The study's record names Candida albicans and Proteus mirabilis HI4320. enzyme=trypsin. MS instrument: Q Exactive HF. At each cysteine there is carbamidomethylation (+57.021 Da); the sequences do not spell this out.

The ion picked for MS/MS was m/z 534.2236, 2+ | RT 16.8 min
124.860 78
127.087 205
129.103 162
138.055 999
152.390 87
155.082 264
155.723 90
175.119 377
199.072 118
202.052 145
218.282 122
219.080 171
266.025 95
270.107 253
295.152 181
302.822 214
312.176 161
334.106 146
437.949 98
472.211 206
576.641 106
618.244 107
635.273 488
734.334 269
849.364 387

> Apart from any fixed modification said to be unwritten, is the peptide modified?
Yes (oxidation on M2).

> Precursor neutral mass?
With 1.00728 as the proton mass, (m/z − 1.00728) × 2 = 1066.433 Da.

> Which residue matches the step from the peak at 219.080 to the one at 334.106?
The interval measures 115.026 and matches aspartate (D), residue mass 115.027.

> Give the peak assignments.
635.273 = y4, 849.364 = y6, 175.119 = y1, 734.334 = y5, 155.082 = b2-CH4SO, 270.107 = b3-CH4SO, 472.211 = y3, 295.152 = y2-NH3, 219.080 = b2, 312.176 = y2, 334.106 = b3, 618.244 = y4-NH3

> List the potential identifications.
AM(ox)DVYCHR (very high, 99%)

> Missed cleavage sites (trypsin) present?
No site was missed.

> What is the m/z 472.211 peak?
The m/z 472.211 peak is y3, meaning the last 3 residues (CHR), charge 1+.

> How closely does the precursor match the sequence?
Expected m/z 534.2235; deviation +0.2 ppm.

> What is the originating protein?
Acetate kinase (ackA, B4EZD9, Proteus mirabilis), residues 302 to 309.